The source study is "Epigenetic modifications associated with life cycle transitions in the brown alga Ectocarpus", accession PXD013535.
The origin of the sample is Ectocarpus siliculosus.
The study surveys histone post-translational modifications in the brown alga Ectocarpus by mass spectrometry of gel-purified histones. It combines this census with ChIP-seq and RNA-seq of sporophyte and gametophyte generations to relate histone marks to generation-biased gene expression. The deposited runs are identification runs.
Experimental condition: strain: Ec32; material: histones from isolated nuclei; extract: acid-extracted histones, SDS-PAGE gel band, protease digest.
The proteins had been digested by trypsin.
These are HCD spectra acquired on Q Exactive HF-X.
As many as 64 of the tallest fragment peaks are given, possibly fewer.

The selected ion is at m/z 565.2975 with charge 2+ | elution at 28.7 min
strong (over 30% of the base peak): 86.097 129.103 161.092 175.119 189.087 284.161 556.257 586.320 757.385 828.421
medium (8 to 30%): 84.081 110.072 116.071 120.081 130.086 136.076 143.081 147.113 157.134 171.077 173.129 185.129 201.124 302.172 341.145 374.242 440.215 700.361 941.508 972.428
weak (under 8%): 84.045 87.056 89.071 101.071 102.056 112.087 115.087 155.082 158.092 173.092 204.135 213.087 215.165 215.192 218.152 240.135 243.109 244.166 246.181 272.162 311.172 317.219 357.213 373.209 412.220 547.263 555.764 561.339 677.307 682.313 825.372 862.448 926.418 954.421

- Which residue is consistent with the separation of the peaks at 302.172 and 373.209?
  A residue mass of 71.037, that of alanine (A), matches the observed gap of 71.037.

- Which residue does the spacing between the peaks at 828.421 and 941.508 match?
  The difference is 113.087, which corresponds to leucine or isoleucine (L/I), residue mass 113.084.

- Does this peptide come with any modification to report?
  None to report.

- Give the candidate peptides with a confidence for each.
  1. TSLAGNPDQVK (0.99)

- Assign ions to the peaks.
  86.097 → immonium L/I
828.421 → y8
757.385 → y7
284.161 → b3-18
586.320 → y5
189.087 → b2
161.092 → a2
129.103 → y1-18
147.113 → y1
302.172 → b3
341.145 → internal-PDQ
171.077 → b2-18
941.508 → y9
185.129 → internal-LA
157.134 → internal-LA-28
173.129 → internal-SL-28
84.081 → immonium K-17
201.124 → internal-SL
130.086 → y1-17
700.361 → y6
374.242 → y3
440.215 → internal-PDQV
246.181 → y2
84.045 → immonium Q-17
373.209 → b4
101.071 → immonium Q
87.056 → immonium N
412.220 → b5-18
357.213 → y3-17
272.162 → internal-SLA
243.109 → internal-AGN
213.087 → internal-PD

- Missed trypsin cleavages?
  Missed cleavages: none.

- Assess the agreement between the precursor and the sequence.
  The calculated value is m/z 565.2960, and the resulting error is +2.6 ppm.

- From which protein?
  PPM-type phosphatase domain-containing protein (Esi_0136_0048, D7FJS4), residues 165 to 175.